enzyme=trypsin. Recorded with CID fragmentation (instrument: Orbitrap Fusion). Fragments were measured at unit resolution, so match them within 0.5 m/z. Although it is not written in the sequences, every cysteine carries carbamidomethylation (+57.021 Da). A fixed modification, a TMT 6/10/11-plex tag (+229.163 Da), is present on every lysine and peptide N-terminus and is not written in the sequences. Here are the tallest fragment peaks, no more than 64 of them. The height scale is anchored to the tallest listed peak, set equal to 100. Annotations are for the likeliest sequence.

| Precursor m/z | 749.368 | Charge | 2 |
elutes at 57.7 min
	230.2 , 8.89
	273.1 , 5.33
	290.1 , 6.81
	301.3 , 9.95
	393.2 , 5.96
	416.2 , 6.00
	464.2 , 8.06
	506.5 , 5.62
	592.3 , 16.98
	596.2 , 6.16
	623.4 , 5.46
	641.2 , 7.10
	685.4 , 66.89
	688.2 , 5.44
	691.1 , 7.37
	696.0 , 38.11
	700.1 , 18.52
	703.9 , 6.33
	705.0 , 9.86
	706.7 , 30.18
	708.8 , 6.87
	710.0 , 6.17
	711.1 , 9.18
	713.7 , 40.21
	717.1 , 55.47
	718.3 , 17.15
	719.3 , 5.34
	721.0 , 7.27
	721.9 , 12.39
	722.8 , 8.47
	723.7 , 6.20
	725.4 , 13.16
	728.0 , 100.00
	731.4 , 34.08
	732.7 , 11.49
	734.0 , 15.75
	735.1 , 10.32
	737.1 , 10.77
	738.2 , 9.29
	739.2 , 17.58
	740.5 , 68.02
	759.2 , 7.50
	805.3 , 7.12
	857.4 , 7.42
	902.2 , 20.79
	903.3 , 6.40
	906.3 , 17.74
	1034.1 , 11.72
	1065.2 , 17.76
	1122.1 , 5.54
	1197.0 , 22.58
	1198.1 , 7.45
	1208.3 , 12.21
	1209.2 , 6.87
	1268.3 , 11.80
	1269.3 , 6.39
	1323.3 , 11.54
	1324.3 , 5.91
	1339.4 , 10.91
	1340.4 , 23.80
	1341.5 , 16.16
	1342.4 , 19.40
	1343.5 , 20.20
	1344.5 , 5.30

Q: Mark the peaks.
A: y5 = 596.2, y6 +Y = 759.2, y7 +F = 906.3, y8 +Q = 1034.1, b2 +AY = 464.2, b3 +Q = 592.3, b4 +F = 739.2, b5 +Y = 902.2, b6 +Y = 1065.2, b9 +GSN = 1323.3, b4-H2O = 721.0, a1 = 273.1, a4 = 711.1, prec-H2O²⁺ = 740.5, b5+i = 903.3, b9+i = 1324.3

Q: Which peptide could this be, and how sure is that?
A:
1. AYQFYYGSNR	99%

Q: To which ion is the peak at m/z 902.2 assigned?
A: Identity of m/z 902.2: b5 - the first 5 residues (AYQFY), charge 1+.